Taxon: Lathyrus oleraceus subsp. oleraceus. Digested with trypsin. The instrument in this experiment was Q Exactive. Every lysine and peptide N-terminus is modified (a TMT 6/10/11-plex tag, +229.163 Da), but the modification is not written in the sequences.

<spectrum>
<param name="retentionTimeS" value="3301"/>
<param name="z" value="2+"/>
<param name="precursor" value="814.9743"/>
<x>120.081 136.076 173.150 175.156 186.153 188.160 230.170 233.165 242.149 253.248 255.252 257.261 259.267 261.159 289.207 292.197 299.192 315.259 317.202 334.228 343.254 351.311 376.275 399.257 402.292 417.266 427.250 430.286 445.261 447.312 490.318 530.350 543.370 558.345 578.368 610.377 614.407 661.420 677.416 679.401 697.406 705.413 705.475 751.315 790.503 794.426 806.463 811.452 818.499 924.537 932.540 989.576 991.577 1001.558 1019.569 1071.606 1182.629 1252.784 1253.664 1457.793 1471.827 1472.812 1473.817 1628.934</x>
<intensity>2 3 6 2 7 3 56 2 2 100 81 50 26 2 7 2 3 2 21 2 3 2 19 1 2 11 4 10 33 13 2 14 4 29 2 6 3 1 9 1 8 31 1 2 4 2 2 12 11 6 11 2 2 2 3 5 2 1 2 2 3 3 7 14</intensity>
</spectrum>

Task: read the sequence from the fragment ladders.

The neutral mass calculated from the precursor m/z 814.9743 and charge 2+ is 1627.934 Da.

Reading from the C-terminal end, the y series starts at water plus a proton (19.018):
y1 376.275: +357.257 = K(+229.16)
y2 447.312: +71.037 = A
y3 610.377: +163.065 = Y
y4 697.406: +87.029 = S
y5 811.452: +114.046 = N
y6 924.537: +113.085 = L/I
y7 1071.606: +147.069 = F
Step from the last y ion to MH+: 557.34 = residues not identified by this step

b ions read from the N-terminal end; the starting point is a proton (1.007):
b1 317.202: +316.195 = S with the terminal +229.16
b2 445.261: +128.059 = Q
b3 558.345: +113.084 = L/I
b4 705.413: +147.068 = F
b5 818.499: +113.086 = L/I
b6 932.540: +114.041 = N
b7 1019.569: +87.029 = S
b8 1182.629: +163.060 = Y
b9 1253.664: +71.035 = A
(MH+ - H2O) less the final b ion: 357.27 = K(+229.16)

The matching sequence is SQLFINSYAK, which has a calculated mass of 1627.934 Da. The steps do not tell L from I, so the letters chosen there are not shown by the ladders.

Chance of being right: 0.99
Peak assignments: y1 +K 376.275 | y2 +A 447.312 | y3 +Y 610.377 | y4 +S 697.406 | y5 +N 811.452 | y6 +I 924.537 | y7 +F 1071.606 | b1 +S 317.202 | b2 +Q 445.261 | b3 +L 558.345 | b4 +F 705.413 | b5 +I 818.499 | b6 +N 932.540 | b7 +S 1019.569 | b8 +Y 1182.629 | b9 +A 1253.664 | y2-17 430.286 | y4-18 679.401 | y5-17 794.426 | b2-18 427.250 | b7-18 1001.558 | a1 289.207 | a2 417.266 | a3 530.350 | a4 677.416 | a5 790.503 | a7 991.577 | precursor-17^2 806.463 | precursor 1628.934 | Imm-F 120.081 | Imm-Y 136.076 | whole tag 230.170